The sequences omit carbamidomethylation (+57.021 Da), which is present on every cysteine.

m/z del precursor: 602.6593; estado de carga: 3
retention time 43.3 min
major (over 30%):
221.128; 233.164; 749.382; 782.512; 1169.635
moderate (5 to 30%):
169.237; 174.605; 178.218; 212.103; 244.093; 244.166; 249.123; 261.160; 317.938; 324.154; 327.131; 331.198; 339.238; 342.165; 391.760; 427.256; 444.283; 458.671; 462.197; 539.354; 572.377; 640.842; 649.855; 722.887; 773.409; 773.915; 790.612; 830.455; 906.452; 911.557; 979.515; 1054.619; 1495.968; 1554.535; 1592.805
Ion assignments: y2 (244.166), y3 (331.198), y4 (444.283), y5 (572.377), y7 (782.512), y7++ (391.760), y8 (911.557), y9 (1054.619), y10 (1169.635), y12++ (722.887), y13++ (773.409), b2 (261.160), y4-NH3 (427.256), y11-NH3++ (640.842), a2 (233.164), TF-CO internal (221.128), QD internal (244.093), TF internal (249.123), PIK internal (339.238), PIKLS internal (539.354), y13++ isotope (773.915)
Best hit: FLTFQDE(+14.02)EPIKLSPK
Reliability: 85%
Other possibilities: none close
Chemical formula: C85H132N18O25 | Calculated mass: 1804.9611 Da | Mass error: -2.8 ppm | Share of listed intensity explained: 68% | Bond coverage: 10 of 14 | Species: Flavobacterium johnsoniae | Neutral mass: 1804.956 Da | Stretches of unproven order: F1-L2, F4-Q5, P9-I10, P14-K15

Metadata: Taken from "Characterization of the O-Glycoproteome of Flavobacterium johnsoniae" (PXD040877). Taxonomy: Flavobacterium johnsoniae UW101. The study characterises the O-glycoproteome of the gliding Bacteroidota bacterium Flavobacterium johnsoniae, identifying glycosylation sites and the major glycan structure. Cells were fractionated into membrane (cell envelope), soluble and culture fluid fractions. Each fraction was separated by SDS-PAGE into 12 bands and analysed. Experimental condition: strain: UW101; extract: SDS-PAGE gel bands, trypsin digest. For digestion, trypsin was used. Tandem mass spectra were obtained on Orbitrap Fusion Lumos.